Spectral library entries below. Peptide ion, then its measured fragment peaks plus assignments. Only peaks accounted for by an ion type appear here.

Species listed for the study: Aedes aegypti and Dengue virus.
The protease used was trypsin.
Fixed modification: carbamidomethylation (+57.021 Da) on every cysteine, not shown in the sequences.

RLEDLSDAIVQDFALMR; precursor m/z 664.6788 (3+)
-----
> (158.0921, 2) = y1-NH3
> (173.1280, 2) = internal LS-CO
> (175.1186, 23) = y1
> (185.1289, 2) = internal AI
> (185.1650, 5) = internal IV-CO
> (201.1225, 2) = internal LS
> (213.1586, 2) = internal IV
> (228.1346, 9) = internal VQ
> (244.0918, 5) = internal QD
> (245.1298, 2) = internal LM
> (289.1317, 3) = y2-NH3
> (306.1591, 12) = y2
> (314.1756, 5) = b5(2+)
> (334.1396, 4) = internal DFA
> (343.1602, 7) = internal VQD
> (348.6864, 2) = b6-H2O(2+)
> (391.1595, 3) = internal QDF
> (402.2143, 3) = y3-NH3
> (406.2004, 3) = b7-H2O(2+)
> (419.2420, 9) = y3
> (431.7144, 6) = y7-H2O(2+)
> (450.7266, 3) = b8(2+)
> (490.2798, 19) = y4
> (514.2606, 26) = b4
> (627.3437, 12) = b5
> (637.3483, 48) = y5
> (696.3658, 5) = b6-H2O
> (714.3704, 2) = b6
> (752.3732, 52) = y6
> (829.4028, 91) = b7
> (862.4283, 6) = y7-H2O
> (863.4108, 20) = y7-NH3
> (872.4446, 5) = a8
> (880.4299, 60) = y7
> (900.4393, 100) = b8
> (979.5009, 52) = y8
> (985.5263, 25) = a9
> (1013.5241, 52) = b9
> (1092.5781, 5) = y9
-----
Assignment confidence: 99%

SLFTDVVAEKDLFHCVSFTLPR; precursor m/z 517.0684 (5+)
-----
> (187.1072, 9) = internal VS
> (187.1437, 9) = internal TL-CO
> (197.1278, 7) = internal TL-H2O
> (201.1227, 37) = b2
> (215.1020, 9) = internal DV
> (215.1389, 3) = internal TL
> (217.0811, 7) = internal TD
> (221.1280, 18) = internal FT-CO
> (249.1222, 6) = internal FT
> (255.1443, 14) = y2-NH3
> (260.1030, 9) = internal CV
> (272.1706, 100) = y2
> (314.1708, 3) = internal DVV
> (316.1483, 12) = internal TDV
> (346.1371, 3) = internal FTD-H2O
> (364.1497, 10) = internal FTD
> (385.2545, 29) = y3
> (435.2213, 8) = internal VSFT
> (463.2167, 3) = internal FTDV
> (486.3026, 29) = y4
> (633.3660, 7) = y5
> (663.3296, 3) = b6
> (702.3852, 8) = y6-H2O
> (720.4008, 11) = y6
> (737.3690, 3) = y12-H2O(2+)
> (819.4805, 3) = y7
> (910.4583, 6) = y15(2+)
> (960.0038, 3) = y16(2+)
> (961.4842, 7) = y8-H2O
> (979.4919, 5) = y8
> (1116.5470, 3) = y9
-----
Assignment confidence: 99%

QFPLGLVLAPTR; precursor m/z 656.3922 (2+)
-----
> (101.0711, 6) = a1
> (120.0807, 73) = F immonium
> (175.1188, 12) = y1
> (183.1487, 24) = internal PL-CO
> (211.1443, 10) = internal PL
> (248.1386, 41) = a2
> (258.1230, 18) = b2-H2O
> (268.1643, 20) = internal PLG
> (276.1329, 10) = b2
> (356.1930, 5) = y3-NH3
> (373.2216, 14) = y3
> (381.2487, 9) = internal PLGL
> (444.2551, 19) = y4
> (469.2420, 6) = b4-NH3
> (480.3149, 6) = internal PLGLV
> (518.8278, 4) = y10(2+)
> (526.2650, 12) = b5-NH3
> (557.3405, 32) = y5
> (647.3877, 2) = parent-H2O(2+)
> (647.8839, 2) = parent-NH3(2+)
> (769.4934, 7) = y7
> (826.5114, 48) = y8
> (939.5989, 15) = y9
> (1036.6482, 100) = y10
-----
Assignment confidence: 99%

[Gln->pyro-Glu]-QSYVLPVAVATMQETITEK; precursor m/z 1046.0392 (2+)
-----
> (147.1114, 5) = y1
> (169.1327, 24) = internal PV-CO
> (197.1280, 20) = internal PV
> (211.1443, 10) = internal LP
> (213.1593, 7) = internal VL
> (268.1647, 29) = internal PVA
> (310.2122, 5) = internal VLP
> (344.1219, 6) = b3-H2O
> (362.1343, 17) = b3
> (367.2325, 7) = internal PVAV
> (433.2058, 61) = a4
> (438.2704, 7) = internal PVAVA
> (461.2004, 100) = b4
> (574.2819, 18) = b5
> (759.3943, 5) = y14(2+)
> (979.4742, 7) = y8
> (1080.5289, 8) = y9
> (1151.5551, 27) = y10
> (1250.6229, 19) = y11
> (1321.6625, 28) = y12
> (1517.7904, 51) = y14
-----
Assignment confidence: 99%